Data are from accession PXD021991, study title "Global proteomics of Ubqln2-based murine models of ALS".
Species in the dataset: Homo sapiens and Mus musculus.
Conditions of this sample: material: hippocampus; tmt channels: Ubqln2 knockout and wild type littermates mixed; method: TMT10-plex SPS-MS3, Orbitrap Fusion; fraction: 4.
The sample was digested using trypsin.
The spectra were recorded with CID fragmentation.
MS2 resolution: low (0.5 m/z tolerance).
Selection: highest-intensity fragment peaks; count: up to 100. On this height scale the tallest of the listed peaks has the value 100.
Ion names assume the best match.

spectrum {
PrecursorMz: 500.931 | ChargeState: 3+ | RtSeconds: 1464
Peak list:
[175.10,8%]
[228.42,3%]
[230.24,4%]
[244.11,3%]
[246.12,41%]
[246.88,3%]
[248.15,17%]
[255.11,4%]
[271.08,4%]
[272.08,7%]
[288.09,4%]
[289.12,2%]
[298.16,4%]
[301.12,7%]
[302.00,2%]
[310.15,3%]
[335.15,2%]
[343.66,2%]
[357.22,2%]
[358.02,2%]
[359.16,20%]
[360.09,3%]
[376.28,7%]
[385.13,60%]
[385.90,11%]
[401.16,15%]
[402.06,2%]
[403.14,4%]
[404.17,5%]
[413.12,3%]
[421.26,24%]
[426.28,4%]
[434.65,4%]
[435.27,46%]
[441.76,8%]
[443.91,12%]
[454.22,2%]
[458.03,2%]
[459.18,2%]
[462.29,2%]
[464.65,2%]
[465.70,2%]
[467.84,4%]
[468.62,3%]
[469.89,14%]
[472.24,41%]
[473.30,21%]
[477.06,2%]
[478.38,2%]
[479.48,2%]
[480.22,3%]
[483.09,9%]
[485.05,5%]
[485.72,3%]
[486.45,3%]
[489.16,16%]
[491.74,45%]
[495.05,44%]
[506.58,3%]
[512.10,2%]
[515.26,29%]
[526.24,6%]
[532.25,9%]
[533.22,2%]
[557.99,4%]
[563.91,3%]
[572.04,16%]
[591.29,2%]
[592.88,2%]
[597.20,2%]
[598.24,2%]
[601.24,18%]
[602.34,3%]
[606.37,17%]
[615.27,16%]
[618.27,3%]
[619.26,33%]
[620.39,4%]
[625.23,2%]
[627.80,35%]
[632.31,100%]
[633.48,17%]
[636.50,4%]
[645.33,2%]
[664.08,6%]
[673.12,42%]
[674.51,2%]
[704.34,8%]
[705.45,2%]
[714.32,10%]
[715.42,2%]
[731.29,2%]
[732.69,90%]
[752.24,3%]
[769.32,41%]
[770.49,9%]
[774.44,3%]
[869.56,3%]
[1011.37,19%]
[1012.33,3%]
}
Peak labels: 175.10 is y1 +R, 272.08 is y2 +P, 359.16 is y3 +S, 472.24 is y4 +L, 632.31 is y5 +C(cam), 769.32 is y6 +H, 385.13 is y6^2+, 441.76 is y7^2+ +L, 404.17 is b2 +(tmt)-SS, 532.25 is b3 +Q, 619.26 is b4 +S, 869.56 is b6 +LH, 435.27 is b6^2+, 572.04 is b8^2+ +C(cam)L, 255.11 is y2-17, 454.22 is y4-18, 601.24 is b4-18, 714.32 is b5-18, 606.37 is b9-18^2+, 515.26 is b7^2+ or b3-17, 615.27 is b9^2+ or y5-17, 495.05 is precursor-18^3+, 360.09 is y3 13C, 533.22 is b3 13C, 620.39 is b4 13C, 633.48 is y5 13C, 715.42 is b5-18 13C, 770.49 is y6 13C
Best match: (tmt)-SSQSLHC(cam)LSPR
Reliability: 99%
Mods: a TMT 6/10/11-plex tag on the N-terminus and carbamidomethylation on C7
Theoretical neutral mass: 1499.7718 Da
Cleavages seen: 9 of 10
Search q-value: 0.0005
Observed mass: 1499.771 Da
Residues the ladder does not order: S1-S2